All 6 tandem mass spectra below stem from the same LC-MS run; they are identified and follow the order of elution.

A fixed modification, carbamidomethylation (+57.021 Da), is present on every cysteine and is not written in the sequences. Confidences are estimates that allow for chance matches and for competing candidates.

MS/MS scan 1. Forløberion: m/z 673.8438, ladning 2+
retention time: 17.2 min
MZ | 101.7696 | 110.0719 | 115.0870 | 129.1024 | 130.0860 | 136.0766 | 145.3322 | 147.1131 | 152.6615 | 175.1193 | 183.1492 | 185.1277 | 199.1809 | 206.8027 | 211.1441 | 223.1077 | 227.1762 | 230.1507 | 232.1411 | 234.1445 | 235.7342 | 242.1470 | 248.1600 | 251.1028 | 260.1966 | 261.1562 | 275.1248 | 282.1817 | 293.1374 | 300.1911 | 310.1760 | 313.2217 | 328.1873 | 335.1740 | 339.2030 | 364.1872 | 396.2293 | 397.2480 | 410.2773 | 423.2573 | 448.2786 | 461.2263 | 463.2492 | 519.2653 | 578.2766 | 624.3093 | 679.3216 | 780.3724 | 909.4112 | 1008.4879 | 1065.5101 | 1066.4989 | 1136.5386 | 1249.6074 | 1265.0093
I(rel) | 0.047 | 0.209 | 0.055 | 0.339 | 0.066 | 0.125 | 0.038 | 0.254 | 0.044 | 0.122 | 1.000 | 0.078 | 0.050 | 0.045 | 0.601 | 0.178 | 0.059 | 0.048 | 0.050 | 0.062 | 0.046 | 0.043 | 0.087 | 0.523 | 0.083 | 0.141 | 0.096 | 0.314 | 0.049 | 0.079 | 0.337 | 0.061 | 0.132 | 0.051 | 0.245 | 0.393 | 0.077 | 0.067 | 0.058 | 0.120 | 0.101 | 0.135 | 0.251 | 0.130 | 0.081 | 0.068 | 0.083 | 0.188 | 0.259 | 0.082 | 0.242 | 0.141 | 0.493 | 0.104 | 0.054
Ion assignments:
129.1024	y1-H2O
130.0860	y1-NH3
147.1131	y1
183.1492	a2
185.1277	internal-LA
211.1441	b2
230.1507	y2-H2O
248.1600	y2
282.1817	b3
339.2030	b4
463.2492	y4
578.2766	y5
679.3216	y6
780.3724	y7
909.4112	y8
1008.4879	y9
1065.5101	y10
1136.5386	y11
1249.6074	y12
Peptide call: PLAGVETTDSQTK
P(correct): 99%
Formula: C56H95N15O23
Calculated monoisotopic mass: 1345.6725 Da
Mass error: +0.4 ppm

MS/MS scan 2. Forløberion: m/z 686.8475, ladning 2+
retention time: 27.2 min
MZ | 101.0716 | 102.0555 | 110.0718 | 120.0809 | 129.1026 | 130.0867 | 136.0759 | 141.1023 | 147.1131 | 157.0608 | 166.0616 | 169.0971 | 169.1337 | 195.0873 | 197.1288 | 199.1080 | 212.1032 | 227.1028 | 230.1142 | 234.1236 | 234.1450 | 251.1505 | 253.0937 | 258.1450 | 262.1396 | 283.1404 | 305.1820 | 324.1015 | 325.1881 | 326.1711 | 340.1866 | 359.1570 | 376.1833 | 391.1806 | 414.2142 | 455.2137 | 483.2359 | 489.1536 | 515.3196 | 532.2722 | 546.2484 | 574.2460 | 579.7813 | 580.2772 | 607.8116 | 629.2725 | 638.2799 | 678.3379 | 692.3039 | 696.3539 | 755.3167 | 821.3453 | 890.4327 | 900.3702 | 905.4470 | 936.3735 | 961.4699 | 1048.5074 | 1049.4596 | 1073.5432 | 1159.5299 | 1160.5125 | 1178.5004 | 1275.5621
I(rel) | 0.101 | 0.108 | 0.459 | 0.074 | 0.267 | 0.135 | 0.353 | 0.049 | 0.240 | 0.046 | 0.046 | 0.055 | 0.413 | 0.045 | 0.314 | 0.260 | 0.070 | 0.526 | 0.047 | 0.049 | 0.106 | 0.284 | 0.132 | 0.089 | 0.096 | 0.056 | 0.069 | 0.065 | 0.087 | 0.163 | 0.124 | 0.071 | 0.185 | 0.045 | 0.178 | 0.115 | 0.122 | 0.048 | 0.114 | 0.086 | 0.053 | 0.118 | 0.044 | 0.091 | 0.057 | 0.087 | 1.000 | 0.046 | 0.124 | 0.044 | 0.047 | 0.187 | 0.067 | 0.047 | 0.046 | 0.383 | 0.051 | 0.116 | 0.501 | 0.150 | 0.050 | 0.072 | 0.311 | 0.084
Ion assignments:
101.0716	Imm-Q
102.0555	Imm-E
110.0718	Imm-H
120.0809	Imm-F
129.1026	y1-H2O
130.0867	y1-NH3
147.1131	y1
169.1337	a2
197.1288	b2
234.1450	y2
325.1881	b3
579.7813	y11-H2O++
580.2772	y11-NH3++
678.3379	prec-NH3++
696.3539	y6
890.4327	y8
961.4699	y9
1048.5074	y10
1159.5299	y11-NH3
Peptide call: PVQSAGHFSEVSK
P(correct): 99%
Formula: C60H93N17O20
Calculated monoisotopic mass: 1371.6783 Da
Mass error: +1.6 ppm

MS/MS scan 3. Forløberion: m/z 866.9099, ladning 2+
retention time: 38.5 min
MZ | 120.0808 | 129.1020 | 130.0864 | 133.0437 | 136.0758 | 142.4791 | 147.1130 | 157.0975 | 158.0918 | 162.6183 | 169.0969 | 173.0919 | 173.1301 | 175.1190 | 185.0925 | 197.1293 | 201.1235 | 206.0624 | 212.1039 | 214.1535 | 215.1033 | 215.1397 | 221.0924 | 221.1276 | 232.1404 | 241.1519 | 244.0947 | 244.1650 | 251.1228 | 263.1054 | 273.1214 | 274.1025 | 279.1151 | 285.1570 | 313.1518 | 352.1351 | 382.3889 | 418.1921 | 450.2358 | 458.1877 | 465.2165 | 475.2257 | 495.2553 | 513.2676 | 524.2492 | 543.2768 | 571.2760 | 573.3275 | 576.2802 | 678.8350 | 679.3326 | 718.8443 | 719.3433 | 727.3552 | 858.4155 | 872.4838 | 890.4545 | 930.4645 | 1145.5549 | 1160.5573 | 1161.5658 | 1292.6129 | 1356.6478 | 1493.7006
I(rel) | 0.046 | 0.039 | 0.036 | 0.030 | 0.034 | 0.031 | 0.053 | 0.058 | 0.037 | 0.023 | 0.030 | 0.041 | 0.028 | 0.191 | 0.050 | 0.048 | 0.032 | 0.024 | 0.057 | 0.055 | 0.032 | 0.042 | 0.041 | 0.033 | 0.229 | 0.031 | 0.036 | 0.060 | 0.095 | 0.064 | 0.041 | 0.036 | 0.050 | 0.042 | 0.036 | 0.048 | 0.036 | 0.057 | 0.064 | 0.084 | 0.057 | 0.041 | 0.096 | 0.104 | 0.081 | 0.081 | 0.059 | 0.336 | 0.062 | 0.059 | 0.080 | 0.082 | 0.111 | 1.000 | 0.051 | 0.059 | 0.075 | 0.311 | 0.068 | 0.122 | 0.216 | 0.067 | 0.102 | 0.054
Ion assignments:
120.0808	Imm-F
158.0918	y1-NH3
173.0919	internal-TA
173.1301	internal-SL-CO
175.1190	y1
197.1293	internal-LT-H2O
201.1235	internal-SL
212.1039	internal-PN
215.1397	internal-LT
232.1404	y2
244.0947	internal-AGD
251.1228	a2
279.1151	b2
313.1518	internal-PNT
475.2257	y5
524.2492	internal-PPNTN
678.8350	y14++
679.3326	y14++ iso1
718.8443	y15-NH3++
719.3433	y15-NH3++ iso1
727.3552	y15++
930.4645	y10
1145.5549	y12
1356.6478	y14
Peptide call: MFPPNTNPGSLTAGDGR at M+1
P(correct): 99%
Formula: C73H114N22O25S
Calculated monoisotopic mass: 1730.8046 Da

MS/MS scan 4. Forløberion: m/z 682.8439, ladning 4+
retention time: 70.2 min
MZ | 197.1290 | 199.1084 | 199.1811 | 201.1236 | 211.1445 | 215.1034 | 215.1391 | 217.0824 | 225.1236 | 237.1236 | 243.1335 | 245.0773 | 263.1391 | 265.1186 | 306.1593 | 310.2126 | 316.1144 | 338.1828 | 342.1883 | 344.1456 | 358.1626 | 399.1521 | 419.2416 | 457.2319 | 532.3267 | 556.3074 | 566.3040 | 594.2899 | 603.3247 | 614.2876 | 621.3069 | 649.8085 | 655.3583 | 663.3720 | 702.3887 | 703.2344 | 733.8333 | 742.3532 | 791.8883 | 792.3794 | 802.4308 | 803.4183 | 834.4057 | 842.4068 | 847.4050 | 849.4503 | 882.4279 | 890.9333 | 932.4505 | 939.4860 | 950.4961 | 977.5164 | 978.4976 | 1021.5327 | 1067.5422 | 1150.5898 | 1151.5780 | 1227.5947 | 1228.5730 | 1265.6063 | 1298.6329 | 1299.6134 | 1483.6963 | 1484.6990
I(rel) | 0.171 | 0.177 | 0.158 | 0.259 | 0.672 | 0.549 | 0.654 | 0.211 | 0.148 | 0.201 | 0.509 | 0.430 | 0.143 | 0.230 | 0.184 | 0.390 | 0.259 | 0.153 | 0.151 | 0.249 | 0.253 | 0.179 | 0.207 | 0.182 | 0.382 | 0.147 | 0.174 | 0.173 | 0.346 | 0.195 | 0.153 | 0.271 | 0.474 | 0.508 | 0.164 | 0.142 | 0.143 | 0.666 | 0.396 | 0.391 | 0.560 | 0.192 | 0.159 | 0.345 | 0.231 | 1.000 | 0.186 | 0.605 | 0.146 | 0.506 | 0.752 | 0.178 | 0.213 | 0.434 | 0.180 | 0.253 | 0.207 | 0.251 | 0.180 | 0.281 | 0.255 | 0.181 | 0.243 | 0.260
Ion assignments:
215.1391	a2
225.1236	b2-H2O
243.1335	b2
310.2126	internal-PIV
338.1828	y2
342.1883	internal-LMP
566.3040	b5-H2O
594.2899	y15+++
614.2876	y9++
649.8085	y10++
655.3583	y5
733.8333	y12-NH3++
742.3532	y12++
791.8883	y13++
802.4308	y6
842.4068	y14++
882.4279	y15-NH3++
890.9333	y15++
932.4505	y16-H2O++
939.4860	y7
1067.5422	y8
1227.5947	y9
1298.6329	y10
1483.6963	y12
1484.6990	y12 iso1
Peptide call: ELMPIVYTPTVGQACQHFGFIYR at M+1
P(correct): 99%
Formula: C126H187N31O33S2
Calculated monoisotopic mass: 2726.3349 Da

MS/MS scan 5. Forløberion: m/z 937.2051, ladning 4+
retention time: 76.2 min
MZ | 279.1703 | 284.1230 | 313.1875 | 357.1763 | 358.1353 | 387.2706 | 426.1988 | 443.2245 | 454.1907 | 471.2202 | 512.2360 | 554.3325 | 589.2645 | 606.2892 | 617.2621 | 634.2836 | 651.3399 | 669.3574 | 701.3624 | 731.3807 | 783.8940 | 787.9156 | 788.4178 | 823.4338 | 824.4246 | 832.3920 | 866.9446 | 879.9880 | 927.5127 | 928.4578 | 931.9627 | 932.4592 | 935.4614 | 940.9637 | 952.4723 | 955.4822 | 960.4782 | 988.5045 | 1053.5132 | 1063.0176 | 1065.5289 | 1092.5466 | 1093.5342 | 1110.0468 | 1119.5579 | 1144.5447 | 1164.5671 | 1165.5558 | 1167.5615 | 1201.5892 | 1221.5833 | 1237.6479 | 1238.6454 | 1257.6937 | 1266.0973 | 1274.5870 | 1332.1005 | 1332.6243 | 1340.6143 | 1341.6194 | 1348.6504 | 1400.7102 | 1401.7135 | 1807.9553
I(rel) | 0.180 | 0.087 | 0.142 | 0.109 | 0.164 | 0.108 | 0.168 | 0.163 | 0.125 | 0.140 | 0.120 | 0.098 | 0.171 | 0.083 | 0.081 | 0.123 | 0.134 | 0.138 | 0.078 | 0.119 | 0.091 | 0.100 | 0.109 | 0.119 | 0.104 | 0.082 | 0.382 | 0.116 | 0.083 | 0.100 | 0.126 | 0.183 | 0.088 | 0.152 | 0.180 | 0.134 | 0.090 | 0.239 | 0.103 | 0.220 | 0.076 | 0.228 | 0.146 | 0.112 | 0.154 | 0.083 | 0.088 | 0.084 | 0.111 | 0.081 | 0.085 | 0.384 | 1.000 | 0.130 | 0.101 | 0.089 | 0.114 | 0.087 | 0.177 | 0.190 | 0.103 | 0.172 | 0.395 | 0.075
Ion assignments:
284.1230	internal-PDA
313.1875	b3
357.1763	internal-QLD
387.2706	y3
454.1907	internal-CGHV
512.2360	internal-PDAID
554.3325	b5
651.3399	b6-H2O
669.3574	b6
731.3807	y13++
787.9156	y14++
788.4178	y14++ iso1
823.4338	y15++
866.9446	y16++
935.4614	b9-NH3
952.4723	b9
955.4822	y8
988.5045	y18++
1092.5466	y9
1110.0468	y20++
1144.5447	y31+++
1167.5615	y21++
1348.6504	y12
Peptide call: QLAQLDPDAIDETDNEGWSALLNAAHCGHVDIVR at M+2
P(correct): 90%
Formula: C159H247N47O56S
Calculated monoisotopic mass: 3742.7646 Da

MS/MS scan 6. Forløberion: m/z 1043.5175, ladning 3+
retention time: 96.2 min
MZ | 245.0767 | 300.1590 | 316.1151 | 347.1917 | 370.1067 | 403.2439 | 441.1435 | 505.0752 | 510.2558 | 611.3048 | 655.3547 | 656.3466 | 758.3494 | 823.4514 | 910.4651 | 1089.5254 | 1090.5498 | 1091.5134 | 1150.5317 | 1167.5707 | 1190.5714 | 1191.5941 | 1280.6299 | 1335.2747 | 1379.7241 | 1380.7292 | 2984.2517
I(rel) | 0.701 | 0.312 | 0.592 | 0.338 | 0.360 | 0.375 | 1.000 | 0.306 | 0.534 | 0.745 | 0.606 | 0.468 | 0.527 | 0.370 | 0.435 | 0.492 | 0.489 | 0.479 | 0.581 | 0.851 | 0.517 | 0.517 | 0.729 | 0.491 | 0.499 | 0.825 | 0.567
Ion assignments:
347.1917	y3
510.2558	y4
611.3048	y5
758.3494	b8
910.4651	y7
1150.5317	y9-NH3
1167.5707	y9
1379.7241	y11
1380.7292	y11 iso1
Peptide call: SGATQQNATTTTEDELVVIEQWLTYAEK at M+2
P(correct): 90%
Formula: C135H212N34O51
Calculated monoisotopic mass: 3125.5041 Da

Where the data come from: Apparently 1 µg total protein injected on a Q Exactive with a 12 cm column at room temperature; acetic acid may have been used in extraction. Protein digestion was performed with trypsin. Peptide fragmentation: HCD.